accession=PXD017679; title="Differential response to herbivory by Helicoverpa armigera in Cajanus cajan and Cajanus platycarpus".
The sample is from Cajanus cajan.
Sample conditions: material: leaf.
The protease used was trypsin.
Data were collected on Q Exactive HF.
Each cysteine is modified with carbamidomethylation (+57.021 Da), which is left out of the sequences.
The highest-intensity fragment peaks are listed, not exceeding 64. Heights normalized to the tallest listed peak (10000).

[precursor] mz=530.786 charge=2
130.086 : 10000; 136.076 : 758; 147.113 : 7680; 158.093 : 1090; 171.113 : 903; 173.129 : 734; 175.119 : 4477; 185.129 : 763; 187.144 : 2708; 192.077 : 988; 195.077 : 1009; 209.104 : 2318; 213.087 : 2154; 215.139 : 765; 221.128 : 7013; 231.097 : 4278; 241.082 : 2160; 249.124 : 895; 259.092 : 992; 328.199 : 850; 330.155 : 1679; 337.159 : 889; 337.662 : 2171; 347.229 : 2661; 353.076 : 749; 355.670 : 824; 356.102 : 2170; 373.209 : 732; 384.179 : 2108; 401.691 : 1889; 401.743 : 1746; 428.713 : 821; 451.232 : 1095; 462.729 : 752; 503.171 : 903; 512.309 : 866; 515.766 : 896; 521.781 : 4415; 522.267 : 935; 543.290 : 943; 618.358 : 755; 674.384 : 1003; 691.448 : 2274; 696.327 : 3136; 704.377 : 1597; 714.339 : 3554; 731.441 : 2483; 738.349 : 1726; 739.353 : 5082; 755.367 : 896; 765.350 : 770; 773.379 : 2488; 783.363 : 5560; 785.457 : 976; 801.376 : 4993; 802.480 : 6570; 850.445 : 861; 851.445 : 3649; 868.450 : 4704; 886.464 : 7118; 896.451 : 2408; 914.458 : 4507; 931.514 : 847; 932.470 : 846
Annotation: 147.113 y1 +K, 347.229 y3 +SL, 618.358 y5 +RD, 731.441 y6 +L, 802.480 y7 +A, 401.743 y7^2, 931.514 y8 +E, 259.092 b2 +EE, 714.339 b6, 801.376 b7 +S, 914.458 b8 +L, 130.086 y1-NH3, 785.457 y7-NH3, 241.082 b2-H2O, 696.327 b6-H2O, 783.363 b7-H2O, 896.451 b8-H2O, 231.097 a2, 773.379 a7, 886.464 a8, 521.781 p-H2O^2, 522.267 p-NH3^2, 185.129 internal AL
Match: EEALRDSLK (prob. 99%)
PTMs: none | Formula: C44H77N13O17 | Share of listed intensity explained: 54% | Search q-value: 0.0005 | Source protein: fructokinase (KK1_005655, A0A151U157) | Protein positions: 337-345